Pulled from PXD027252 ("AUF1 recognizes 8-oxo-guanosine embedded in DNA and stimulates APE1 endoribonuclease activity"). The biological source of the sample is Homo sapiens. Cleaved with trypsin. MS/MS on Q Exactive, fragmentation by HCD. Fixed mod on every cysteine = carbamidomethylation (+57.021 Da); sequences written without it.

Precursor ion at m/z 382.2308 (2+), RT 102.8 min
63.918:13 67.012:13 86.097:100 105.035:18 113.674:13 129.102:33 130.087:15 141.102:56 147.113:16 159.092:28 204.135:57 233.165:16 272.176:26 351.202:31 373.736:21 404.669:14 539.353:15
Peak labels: y1-H2O = 129.102, y1-NH3 = 130.087, y1 = 147.113, y2 = 204.135, y3 = 351.202
Best hit: KQGVFGK
Assignment confidence: 0.95
Could also be: -
Formula: C35H58N10O9; Monoisotopic mass: 762.4388 Da; Error: +10.8 ppm; Bond coverage: 3 of 6; Measured neutral mass: 762.447 Da